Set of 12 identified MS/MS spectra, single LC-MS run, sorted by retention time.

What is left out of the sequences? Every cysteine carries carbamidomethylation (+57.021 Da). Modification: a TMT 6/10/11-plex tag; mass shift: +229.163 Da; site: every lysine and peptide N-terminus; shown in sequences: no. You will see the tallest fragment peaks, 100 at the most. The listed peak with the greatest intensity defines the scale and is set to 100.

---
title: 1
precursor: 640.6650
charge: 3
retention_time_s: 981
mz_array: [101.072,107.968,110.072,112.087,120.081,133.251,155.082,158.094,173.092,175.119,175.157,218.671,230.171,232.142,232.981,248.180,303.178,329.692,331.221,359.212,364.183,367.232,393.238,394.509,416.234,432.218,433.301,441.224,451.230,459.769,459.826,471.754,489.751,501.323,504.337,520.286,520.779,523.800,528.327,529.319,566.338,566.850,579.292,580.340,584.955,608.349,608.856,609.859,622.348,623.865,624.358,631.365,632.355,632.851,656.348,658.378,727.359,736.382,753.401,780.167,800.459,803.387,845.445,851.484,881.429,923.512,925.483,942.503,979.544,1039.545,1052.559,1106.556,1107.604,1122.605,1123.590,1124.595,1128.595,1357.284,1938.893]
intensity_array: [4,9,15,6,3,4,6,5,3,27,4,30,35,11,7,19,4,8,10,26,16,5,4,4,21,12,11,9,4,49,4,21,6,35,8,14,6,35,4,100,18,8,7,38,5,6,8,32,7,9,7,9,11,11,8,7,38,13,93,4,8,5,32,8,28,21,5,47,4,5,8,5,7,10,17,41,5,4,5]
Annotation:
immonium H: 110.07
immonium R-NH3: 112.09
y1-NH3: 158.09
y1: 175.12
cleaved tag: 230.17
b5²⁺: 364.18
b1: 367.23
b7-H2O²⁺: 432.22
b7²⁺: 441.22
y9²⁺: 471.75
b8²⁺: 489.75
y10²⁺: 520.29
b5: 727.36
y8: 845.45
b7: 881.43
y9-NH3: 925.48
y9: 942.50
y10: 1039.55
Possible sequences:
1) HSASDPGPPPVVNSSSR (prob. 90%)
Molecular formula: C78[13C]4H131N24[15N]O28; Precursor error: +1.7 ppm
Likely interfering peptide: EGIPPQQQR, 2+, precursor 641.36. Ions: y2 303.18, b2 416.23, b3 529.32, y5 656.35, y6 753.40, b6 851.48, y8 923.51, b7 979.54, b8 1107.60

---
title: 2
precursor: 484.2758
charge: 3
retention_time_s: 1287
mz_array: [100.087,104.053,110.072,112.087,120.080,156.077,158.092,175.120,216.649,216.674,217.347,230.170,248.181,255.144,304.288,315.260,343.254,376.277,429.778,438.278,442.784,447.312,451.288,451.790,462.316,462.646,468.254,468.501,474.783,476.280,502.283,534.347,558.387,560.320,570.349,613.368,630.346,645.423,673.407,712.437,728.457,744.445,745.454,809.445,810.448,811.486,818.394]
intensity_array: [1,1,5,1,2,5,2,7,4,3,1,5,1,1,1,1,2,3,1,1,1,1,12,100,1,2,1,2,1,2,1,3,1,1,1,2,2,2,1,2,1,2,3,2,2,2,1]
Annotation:
immonium M: 104.05
cleaved tag: 230.17
y1: 376.28
y2: 447.31
b3: 502.28
y3: 534.35
b4: 630.35
y5-NH3: 673.41
b6: 818.39
Possible sequences:
1) SANQMGVSAK (prob. 90%)
Molecular formula: C55[13C]8H109N15[15N]2O19S; Precursor error: +2.8 ppm

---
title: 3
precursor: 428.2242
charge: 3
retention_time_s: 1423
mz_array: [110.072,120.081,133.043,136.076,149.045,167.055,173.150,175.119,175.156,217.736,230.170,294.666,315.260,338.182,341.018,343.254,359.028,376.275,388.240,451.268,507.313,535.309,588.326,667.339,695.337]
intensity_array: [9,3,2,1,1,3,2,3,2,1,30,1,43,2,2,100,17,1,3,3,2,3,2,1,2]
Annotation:
immonium H: 110.07
immonium F: 120.08
immonium C(cam): 133.04
immonium Y: 136.08
y1: 175.12
cleaved tag: 230.17
y4²⁺: 294.67
y2: 338.18
b2: 388.24
y3: 451.27
a3: 507.31
b3: 535.31
y4: 588.33
b4: 695.34
Possible sequences:
1) TGFCHLYR (prob. 90%)
Molecular formula: C55[13C]4H88N15[15N]O14S; Precursor error: +1.3 ppm

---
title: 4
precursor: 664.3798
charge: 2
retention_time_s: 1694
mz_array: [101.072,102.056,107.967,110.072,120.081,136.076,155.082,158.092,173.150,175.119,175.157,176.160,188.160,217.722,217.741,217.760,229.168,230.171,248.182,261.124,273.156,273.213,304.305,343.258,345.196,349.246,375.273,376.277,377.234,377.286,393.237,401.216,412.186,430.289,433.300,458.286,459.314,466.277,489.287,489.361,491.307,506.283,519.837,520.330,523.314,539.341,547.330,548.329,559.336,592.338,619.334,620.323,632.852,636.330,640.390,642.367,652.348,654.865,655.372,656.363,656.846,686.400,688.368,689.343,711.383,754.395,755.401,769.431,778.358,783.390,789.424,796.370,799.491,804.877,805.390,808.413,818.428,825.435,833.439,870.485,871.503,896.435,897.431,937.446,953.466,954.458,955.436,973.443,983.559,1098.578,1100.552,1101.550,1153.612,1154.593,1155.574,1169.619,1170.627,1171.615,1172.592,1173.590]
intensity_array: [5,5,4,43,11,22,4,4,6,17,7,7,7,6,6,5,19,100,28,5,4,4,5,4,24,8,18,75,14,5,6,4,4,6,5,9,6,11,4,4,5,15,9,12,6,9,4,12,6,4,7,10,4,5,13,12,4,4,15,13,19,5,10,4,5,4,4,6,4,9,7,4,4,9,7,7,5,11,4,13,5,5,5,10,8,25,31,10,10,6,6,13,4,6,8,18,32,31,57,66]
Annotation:
immonium E: 102.06
immonium Y: 136.08
cleaved tag: 230.17
b1: 345.20
y1: 376.28
a2: 430.29
b2: 458.29
y2: 539.34
b3: 559.34
y3: 640.39
p-H2O²⁺: 655.37
b4: 688.37
y4: 769.43
b5: 789.42
y5: 870.49
y6: 983.56
Possible sequences:
1) DLTETYK (prob. 99%)
Molecular formula: C54[13C]8H100N10[15N]2O19; Precursor error: +1.0 ppm

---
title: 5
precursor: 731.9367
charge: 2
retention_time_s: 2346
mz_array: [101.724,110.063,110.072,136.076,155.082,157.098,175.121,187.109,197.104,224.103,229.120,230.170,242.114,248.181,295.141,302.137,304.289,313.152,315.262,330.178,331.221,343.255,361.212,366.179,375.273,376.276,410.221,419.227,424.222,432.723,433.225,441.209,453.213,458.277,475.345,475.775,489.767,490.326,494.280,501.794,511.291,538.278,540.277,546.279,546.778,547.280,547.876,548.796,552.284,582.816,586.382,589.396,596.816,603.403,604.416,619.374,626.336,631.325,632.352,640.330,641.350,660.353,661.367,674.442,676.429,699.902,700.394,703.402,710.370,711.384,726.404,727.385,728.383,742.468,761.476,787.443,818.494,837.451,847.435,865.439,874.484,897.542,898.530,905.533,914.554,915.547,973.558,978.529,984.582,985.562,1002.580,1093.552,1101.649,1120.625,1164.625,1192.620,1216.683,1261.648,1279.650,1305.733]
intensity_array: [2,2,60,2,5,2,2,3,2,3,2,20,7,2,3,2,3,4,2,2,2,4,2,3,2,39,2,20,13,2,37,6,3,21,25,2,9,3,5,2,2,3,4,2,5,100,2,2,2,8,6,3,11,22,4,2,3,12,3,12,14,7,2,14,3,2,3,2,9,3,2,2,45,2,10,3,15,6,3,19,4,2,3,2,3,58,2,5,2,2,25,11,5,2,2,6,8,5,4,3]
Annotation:
cleaved tag: 230.17
a1: 315.26
b1: 343.26
y1: 376.28
b2: 490.33
b3: 589.40
b4: 676.43
y5: 787.44
y6: 874.48
y7: 973.56
y8: 1120.63
Possible sequences:
1) LFVSPANEK (prob. 90%)
Molecular formula: C62[13C]8H113N13[15N]2O18; Precursor error: -0.6 ppm
Likely interfering peptide: TYFSHIDVSPGSAQVK, 3+, precursor 732.07. Ions: y2 475.35, b2 494.28, y3 603.40, b3 641.35, y4 674.44, b4 728.38, y5 761.48, y6 818.49, b5 865.44, y7 915.55, b6 978.53, y8 1002.58, b7 1093.55, y9 1101.65, b8 1192.62, y10 1216.68, b9 1279.65

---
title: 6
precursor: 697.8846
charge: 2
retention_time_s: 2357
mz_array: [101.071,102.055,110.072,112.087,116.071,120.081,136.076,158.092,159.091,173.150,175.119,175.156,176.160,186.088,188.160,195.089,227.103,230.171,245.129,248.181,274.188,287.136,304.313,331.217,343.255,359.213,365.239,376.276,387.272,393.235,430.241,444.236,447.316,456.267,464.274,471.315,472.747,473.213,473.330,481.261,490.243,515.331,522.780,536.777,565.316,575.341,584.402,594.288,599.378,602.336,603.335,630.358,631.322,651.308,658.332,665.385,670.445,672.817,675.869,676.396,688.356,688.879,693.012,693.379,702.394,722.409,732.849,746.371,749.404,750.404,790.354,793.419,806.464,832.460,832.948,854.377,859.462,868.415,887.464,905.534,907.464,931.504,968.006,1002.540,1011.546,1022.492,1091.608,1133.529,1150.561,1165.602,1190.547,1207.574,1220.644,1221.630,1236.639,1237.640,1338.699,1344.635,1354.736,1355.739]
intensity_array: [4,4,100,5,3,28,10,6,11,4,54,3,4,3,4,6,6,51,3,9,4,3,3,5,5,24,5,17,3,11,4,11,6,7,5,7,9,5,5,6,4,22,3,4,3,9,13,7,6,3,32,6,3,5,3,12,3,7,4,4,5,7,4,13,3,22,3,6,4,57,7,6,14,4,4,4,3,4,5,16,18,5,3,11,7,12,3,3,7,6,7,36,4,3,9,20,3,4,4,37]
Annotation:
immonium Q: 101.07
immonium E: 102.06
immonium R-NH3: 112.09
immonium Y: 136.08
y1-NH3: 158.09
immonium W: 159.09
y1: 175.12
cleaved tag: 230.17
y2-NH3: 287.14
a1: 365.24
b1: 393.24
b2: 464.27
y3-NH3: 473.21
y3: 490.24
b3: 565.32
a4: 665.39
p-H2O²⁺: 688.88
b4: 693.38
y5: 702.39
b5: 806.46
b6: 905.53
y7: 931.50
y8: 1002.54
b7: 1091.61
b8: 1220.64
Possible sequences:
1) YATQLVWER (prob. 99%)
Molecular formula: C62[13C]4H100N15[15N]O17; Precursor error: -0.7 ppm
Likely interfering peptide: EPFFHGQDNYDQLVR, 3+, precursor 698.68. Ions: y2 274.19, y3 387.27, b2 456.27, y4 515.33, b3 603.34, y5 630.36, b4 750.40, y6 793.42, b5 887.46, y7 907.46, y8 1022.49, y10 1207.57, y11 1344.64

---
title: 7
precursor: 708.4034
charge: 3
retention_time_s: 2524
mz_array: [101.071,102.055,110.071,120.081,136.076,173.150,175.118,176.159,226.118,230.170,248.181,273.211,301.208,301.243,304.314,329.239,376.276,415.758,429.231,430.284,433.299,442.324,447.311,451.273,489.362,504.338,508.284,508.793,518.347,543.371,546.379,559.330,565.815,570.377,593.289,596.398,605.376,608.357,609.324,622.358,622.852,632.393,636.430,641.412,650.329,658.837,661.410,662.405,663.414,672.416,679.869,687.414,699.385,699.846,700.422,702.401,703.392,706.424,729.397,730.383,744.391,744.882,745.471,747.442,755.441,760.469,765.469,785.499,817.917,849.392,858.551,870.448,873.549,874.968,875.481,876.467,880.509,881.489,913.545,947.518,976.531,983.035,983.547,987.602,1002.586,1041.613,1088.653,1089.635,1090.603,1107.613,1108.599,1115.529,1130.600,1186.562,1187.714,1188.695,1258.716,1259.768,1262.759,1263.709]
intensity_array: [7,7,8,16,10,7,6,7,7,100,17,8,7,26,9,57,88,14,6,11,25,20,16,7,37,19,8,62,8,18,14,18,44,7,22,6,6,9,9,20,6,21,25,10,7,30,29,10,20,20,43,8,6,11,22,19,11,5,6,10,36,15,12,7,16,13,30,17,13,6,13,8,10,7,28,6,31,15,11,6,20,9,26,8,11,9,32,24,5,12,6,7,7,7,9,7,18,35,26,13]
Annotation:
immonium E: 102.06
immonium F: 120.08
cleaved tag: 230.17
y1: 376.28
b4²⁺: 415.76
b5²⁺: 451.27
y2: 489.36
b6²⁺: 508.79
b7²⁺: 565.82
b8²⁺: 622.36
y3: 636.43
b9²⁺: 679.87
p-H2O³⁺: 702.40
b10²⁺: 744.39
y4: 765.47
b11²⁺: 817.92
y5: 880.51
y7-H2O: 1089.64
y7-NH3: 1090.60
y7: 1107.61
b7: 1130.60
Possible sequences:
1) KGGEADNLDEFLK (prob. 99%)
Molecular formula: C86[13C]12H158N19[15N]3O29; Precursor error: +0.2 ppm
Likely interfering peptide: VTELLQQK, 2+, precursor 708.95. Ions: b2 430.28, y2 504.34, b3 559.33, y3 632.39, b4 672.42, b5 785.50, y6 987.60, b7 1041.61, y7 1088.65

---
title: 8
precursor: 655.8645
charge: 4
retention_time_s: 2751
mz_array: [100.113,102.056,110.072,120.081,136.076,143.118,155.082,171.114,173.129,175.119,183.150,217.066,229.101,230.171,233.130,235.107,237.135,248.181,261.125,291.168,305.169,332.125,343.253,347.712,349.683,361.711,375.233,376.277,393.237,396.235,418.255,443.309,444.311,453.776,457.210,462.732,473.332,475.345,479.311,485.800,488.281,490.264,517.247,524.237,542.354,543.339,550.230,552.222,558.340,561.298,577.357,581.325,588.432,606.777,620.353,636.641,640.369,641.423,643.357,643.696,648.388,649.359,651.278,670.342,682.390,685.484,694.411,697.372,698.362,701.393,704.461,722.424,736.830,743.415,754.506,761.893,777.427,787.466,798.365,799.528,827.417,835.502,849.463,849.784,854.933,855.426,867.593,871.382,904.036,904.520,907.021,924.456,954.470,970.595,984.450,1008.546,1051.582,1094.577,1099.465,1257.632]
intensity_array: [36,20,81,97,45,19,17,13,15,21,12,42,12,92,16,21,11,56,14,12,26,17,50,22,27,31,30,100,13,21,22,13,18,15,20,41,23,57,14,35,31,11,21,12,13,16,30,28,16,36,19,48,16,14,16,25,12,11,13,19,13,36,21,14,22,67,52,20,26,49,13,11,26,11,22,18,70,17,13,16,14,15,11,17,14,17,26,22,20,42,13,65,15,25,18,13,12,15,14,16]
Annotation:
immonium E: 102.06
immonium H: 110.07
cleaved tag: 230.17
b3²⁺: 305.17
b4²⁺: 361.71
y1: 376.28
b5²⁺: 418.26
b6²⁺: 453.78
y2: 475.35
b7-H2O²⁺: 488.28
y3: 588.43
y4: 685.48
b11²⁺: 697.37
b4: 722.42
b12²⁺: 761.89
y5: 799.53
b5: 835.50
b14²⁺: 854.93
Possible sequences:
1) QHNILASVGEDEEGINPLVK (prob. 99%)
Molecular formula: C109[13C]8H192N28[15N]2O37; Precursor error: +0.6 ppm

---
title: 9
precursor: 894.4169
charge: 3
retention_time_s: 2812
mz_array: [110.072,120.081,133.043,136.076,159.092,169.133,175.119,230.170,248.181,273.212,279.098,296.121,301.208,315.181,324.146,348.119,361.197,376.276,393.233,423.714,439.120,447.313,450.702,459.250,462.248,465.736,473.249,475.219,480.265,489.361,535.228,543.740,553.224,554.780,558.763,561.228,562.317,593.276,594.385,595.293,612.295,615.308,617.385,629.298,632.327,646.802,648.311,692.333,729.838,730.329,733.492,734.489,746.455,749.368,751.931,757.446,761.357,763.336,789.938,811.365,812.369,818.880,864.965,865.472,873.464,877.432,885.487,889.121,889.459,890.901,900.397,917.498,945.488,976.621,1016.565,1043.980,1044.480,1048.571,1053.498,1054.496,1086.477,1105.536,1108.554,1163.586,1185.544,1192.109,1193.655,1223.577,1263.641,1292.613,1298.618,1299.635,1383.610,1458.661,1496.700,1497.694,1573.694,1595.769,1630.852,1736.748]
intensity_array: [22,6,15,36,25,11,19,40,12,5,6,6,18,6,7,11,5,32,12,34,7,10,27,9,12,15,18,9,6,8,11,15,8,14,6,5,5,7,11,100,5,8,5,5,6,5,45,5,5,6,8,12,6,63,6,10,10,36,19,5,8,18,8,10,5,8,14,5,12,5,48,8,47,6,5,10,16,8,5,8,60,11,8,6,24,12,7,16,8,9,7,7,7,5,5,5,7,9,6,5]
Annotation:
immonium H: 110.07
immonium C(cam): 133.04
immonium Y: 136.08
immonium W: 159.09
y1: 175.12
cleaved tag: 230.17
internal YD: 279.10
internal WH: 324.15
y2: 361.20
b1: 393.23
y7²⁺: 450.70
y3: 462.25
internal PVYD: 475.22
b2: 480.27
y8-NH3²⁺: 535.23
y8²⁺: 543.74
y9²⁺: 593.28
b3: 595.29
internal PGPVYD: 629.30
y5: 648.31
y11²⁺: 729.84
b5: 749.37
y6: 763.34
y7: 900.40
a7: 917.50
b7: 945.49
y17²⁺: 1043.98
y17²⁺+i: 1044.48
y8: 1086.48
b8: 1108.55
y9: 1185.54
b9: 1223.58
y10: 1298.62
b10: 1383.61
y11: 1458.66
b11: 1496.70
b11+i: 1497.69
y12: 1573.69
b12: 1595.77
y13: 1736.75
Possible sequences:
1) YSDPGPVYDCLVWHDGETWR (prob. 99%)
Molecular formula: C119[13C]4H170N29[15N]O36S; Precursor error: +2.6 ppm

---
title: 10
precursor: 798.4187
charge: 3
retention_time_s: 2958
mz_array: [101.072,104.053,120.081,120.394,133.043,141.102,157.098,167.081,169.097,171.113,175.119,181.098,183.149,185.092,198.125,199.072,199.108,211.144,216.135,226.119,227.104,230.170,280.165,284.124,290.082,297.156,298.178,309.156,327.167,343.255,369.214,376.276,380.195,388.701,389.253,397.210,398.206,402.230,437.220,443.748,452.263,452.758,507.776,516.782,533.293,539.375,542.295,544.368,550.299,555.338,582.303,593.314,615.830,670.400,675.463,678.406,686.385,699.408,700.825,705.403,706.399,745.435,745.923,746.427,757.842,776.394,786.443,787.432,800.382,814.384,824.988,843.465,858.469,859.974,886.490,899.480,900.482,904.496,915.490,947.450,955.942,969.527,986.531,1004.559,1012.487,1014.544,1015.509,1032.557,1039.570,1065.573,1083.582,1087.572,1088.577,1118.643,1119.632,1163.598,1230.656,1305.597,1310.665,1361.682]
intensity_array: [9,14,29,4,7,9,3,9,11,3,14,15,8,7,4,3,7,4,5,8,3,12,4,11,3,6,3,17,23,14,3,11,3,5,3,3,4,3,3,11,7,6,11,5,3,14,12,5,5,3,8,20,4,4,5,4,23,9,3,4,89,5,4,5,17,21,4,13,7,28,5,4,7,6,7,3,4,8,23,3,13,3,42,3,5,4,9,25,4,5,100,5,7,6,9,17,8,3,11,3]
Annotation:
immonium Q: 101.07
immonium M: 104.05
immonium F: 120.08
internal PA-CO: 141.10
internal PA: 169.10
internal PT-CO: 171.11
y1: 175.12
internal PT-H2O: 181.10
internal LP-CO: 183.15
internal PT: 199.11
internal LP: 211.14
internal PAG: 226.12
cleaved tag: 230.17
internal PAGA: 297.16
internal PTQ-H2O: 309.16
internal PTQ: 327.17
y3: 389.25
internal PAGAT: 398.21
y11-H2O²⁺: 533.29
y11²⁺: 542.30
b3: 593.31
y12²⁺: 615.83
a4: 678.41
y6: 686.39
b4: 706.40
y7: 787.43
y8: 858.47
b6-H2O: 886.49
b6: 904.50
y9: 915.49
y10: 986.53
a7: 1004.56
b7-H2O: 1014.54
b7: 1032.56
y11-H2O: 1065.57
y11: 1083.58
b8: 1163.60
y12: 1230.66
b9: 1310.67
y13: 1361.68
Possible sequences:
1) FSELPTQMFPAGATPAEITR (prob. 99%)
Molecular formula: C105[13C]4H170N25[15N]O32S; Precursor error: +1.8 ppm

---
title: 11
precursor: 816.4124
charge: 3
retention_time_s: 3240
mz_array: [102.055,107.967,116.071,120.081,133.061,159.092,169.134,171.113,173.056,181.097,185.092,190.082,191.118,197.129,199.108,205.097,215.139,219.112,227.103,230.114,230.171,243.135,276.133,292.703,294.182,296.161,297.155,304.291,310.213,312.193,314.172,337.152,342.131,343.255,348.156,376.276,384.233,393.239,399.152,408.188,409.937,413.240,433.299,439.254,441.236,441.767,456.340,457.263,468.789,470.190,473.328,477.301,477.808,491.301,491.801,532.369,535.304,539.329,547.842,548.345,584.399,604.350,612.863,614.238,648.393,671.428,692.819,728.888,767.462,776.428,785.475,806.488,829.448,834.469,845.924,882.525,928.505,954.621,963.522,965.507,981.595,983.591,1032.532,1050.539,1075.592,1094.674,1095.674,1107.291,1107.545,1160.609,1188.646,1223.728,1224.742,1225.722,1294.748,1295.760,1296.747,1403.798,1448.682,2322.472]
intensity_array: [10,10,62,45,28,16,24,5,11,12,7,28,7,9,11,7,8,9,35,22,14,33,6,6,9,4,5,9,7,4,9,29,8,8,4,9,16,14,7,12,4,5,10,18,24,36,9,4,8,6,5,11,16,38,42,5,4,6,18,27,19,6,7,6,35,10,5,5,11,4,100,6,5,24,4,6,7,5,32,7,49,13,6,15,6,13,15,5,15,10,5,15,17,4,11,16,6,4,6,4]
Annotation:
immonium E: 102.06
y1: 116.07
immonium F: 120.08
immonium W: 159.09
y2-H2O: 227.10
cleaved tag: 230.17
internal PTL-H2O: 294.18
internal PTL: 312.19
internal PED: 342.13
internal GPED: 399.15
internal LTTP: 413.24
y4-H2O: 441.24
internal PEDQ: 470.19
b3: 535.30
b4: 648.39
b5: 834.47
b6: 963.52
b7-H2O: 1032.53
b7: 1050.54
b11: 1448.68
Possible sequences:
1) FTGLWESGPEDQLTTPTLEP (prob. 90%)
Molecular formula: C108[13C]4H168N23[15N]O37; Precursor error: +1.9 ppm

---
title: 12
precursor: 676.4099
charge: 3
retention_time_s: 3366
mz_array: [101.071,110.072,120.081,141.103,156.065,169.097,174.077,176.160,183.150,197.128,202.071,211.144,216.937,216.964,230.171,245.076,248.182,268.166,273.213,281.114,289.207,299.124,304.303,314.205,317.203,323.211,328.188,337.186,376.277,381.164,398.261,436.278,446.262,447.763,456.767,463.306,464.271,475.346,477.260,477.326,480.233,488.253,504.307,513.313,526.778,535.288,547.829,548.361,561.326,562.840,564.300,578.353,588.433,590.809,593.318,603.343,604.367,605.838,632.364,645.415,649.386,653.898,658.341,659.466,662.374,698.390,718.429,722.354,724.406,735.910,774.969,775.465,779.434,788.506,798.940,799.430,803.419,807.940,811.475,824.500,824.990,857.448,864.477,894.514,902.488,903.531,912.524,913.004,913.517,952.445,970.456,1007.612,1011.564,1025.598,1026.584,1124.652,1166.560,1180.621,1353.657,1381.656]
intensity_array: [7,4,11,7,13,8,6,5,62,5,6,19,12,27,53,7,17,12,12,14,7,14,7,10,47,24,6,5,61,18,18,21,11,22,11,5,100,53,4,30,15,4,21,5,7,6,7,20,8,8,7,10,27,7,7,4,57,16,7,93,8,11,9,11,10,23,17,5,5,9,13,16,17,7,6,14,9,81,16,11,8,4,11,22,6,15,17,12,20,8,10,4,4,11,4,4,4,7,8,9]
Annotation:
cleaved tag: 230.17
y1: 376.28
y2: 475.35
b2: 488.25
y3: 588.43
y4: 659.47
b4: 698.39
y5: 788.51
b5: 811.48
b6-H2O: 894.51
y6: 903.53
b6: 912.52
b7-H2O: 1007.61
b7: 1025.60
Possible sequences:
1) EEPILTLVDEAIVK (prob. 99%)
Molecular formula: C87[13C]8H161N17[15N]2O28; Precursor error: +5.5 ppm

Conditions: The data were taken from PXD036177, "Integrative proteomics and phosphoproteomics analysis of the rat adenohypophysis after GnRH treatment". The sample analysed here came from Rattus norvegicus. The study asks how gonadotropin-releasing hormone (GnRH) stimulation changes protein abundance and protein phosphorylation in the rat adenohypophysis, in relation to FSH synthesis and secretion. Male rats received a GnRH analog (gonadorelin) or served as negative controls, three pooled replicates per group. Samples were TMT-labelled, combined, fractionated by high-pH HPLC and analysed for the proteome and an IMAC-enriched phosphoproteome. Conditions of this sample: material: adenohypophysis; multiplexed conditions: negative control and GnRH (gonadorelin) treated. The proteins had been digested by trypsin. Instrument: Q Exactive HF (fragmentation by HCD).